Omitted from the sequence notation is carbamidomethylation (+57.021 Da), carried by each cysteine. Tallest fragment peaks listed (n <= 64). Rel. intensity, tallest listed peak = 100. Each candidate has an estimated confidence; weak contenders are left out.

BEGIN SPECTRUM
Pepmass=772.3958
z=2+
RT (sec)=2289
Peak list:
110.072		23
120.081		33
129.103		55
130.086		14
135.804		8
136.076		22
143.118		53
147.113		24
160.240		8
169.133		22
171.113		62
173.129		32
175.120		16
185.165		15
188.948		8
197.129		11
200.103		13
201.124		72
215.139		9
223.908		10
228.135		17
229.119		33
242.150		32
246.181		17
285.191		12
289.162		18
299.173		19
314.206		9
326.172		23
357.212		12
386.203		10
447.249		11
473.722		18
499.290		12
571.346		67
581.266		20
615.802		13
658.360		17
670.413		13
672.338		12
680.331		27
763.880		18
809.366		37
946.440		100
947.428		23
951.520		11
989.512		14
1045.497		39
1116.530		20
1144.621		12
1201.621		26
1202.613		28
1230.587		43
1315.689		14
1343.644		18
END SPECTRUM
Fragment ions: 175.120 -> y1 | 289.162 -> y2 | 581.266 -> y4 | 680.331 -> y5 | 809.366 -> y6 | 946.440 -> y7 | 473.722 -> y7²⁺ | 1045.497 -> y8 | 1116.530 -> y9 | 1230.587 -> y10 | 615.802 -> y10²⁺ | 1343.644 -> y11 | 672.338 -> y11²⁺ | 201.124 -> b2 | 314.206 -> b3 | 499.290 -> b5 | 173.129 -> a2 | 763.880 -> p-NH3²⁺ | 143.118 -> AV-CO internal | 171.113 -> AV internal | 228.135 -> LN internal | 229.119 -> EV internal | 299.173 -> LNA internal | 110.072 -> Imm-H | 136.076 -> Imm-Y
Proposed sequence: SLLNAVHEVYENR
Confidence: 99%
Mods: none | Elemental formula: C67H106N20O22 | Mass error: -1.3 ppm | Matched intensity: 57% | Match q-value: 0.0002 | Protein's organism: Anaerostipes caccae | Precursor neutral mass: 1542.777 Da | Residues the ladder does not order: S1-L2, Y10-E11

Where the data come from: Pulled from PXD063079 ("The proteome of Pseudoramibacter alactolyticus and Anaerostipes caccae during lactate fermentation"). Species in the dataset: Anaerostipes caccae and Pseudoramibacter alactolyticus. Sample details: material: cells; time: mid-exponential phase. Digestion enzyme: trypsin. The peptide ions were fragmented by HCD; the mass spectrometer was Q Exactive.